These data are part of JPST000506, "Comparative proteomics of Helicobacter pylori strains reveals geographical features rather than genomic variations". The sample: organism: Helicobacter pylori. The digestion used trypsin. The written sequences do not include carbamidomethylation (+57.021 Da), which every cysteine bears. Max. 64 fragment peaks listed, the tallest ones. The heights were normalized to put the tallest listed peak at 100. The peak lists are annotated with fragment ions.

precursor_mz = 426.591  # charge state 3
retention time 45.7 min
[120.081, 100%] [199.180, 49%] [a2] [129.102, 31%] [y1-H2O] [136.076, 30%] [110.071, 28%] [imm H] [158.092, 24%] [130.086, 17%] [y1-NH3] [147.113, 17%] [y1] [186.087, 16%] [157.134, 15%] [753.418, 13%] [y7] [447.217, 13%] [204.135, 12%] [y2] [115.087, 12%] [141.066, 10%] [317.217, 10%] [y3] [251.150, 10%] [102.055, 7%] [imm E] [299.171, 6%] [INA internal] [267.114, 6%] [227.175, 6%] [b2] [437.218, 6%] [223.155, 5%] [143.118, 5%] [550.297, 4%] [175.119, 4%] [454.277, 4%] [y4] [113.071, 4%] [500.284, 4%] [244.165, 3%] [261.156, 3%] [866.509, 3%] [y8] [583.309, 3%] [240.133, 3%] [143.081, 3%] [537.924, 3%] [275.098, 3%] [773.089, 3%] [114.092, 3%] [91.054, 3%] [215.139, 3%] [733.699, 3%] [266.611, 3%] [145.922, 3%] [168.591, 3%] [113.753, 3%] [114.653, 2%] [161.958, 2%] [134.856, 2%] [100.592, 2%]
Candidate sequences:
#1 LINALGIEHIGK: 0.99
Molecular formula: C58H100N16O16
Theoretical neutral mass: 1276.7503 Da
Share of listed intensity explained: 38%
Backbone bonds with an ion: 7 of 11
Observed mass: 1276.751 Da